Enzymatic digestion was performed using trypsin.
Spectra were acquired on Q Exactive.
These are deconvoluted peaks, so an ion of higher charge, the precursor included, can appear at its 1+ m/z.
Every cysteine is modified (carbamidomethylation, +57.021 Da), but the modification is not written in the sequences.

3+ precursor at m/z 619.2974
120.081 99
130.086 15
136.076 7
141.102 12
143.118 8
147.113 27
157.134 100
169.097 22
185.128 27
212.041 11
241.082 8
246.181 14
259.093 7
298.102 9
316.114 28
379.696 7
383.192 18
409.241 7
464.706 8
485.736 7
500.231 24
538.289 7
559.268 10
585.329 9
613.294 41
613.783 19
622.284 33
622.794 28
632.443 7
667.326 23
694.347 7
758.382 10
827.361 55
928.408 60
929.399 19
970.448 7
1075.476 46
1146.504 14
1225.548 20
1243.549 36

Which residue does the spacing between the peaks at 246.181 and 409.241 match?
With a residue mass of 163.063, tyrosine (Y) matches the gap of 163.060.

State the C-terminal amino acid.
K, lysine.

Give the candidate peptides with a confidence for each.
- AIEEGIPAFTCEEYVK - secure, 99%

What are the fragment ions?
imm F 120.081 | y1-NH3 130.086 | imm Y 136.076 | int PA-CO 141.102 | y1 147.113 | a2 157.134 | int PA 169.097 | b2 185.128 | int EE-H2O 241.082 | y2 246.181 | int EE 259.093 | int EEG-H2O 298.102 | int EEG 316.114 | y3 409.241 | y7 2+ 464.706 | b5 500.231 | y4 538.289 | prec-H2O 3+ 613.294 | y10-NH3 2+ 613.783 | y10 2+ 622.284 | y5 667.326 | y6 827.361 | y7 928.408 | y8 1075.476 | y9 1146.504 | y10-H2O 1225.548 | y10 1243.549

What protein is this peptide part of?
Exosome complex exonuclease RRP44 (DIS3, Q9Y2L1), residues 184 to 199.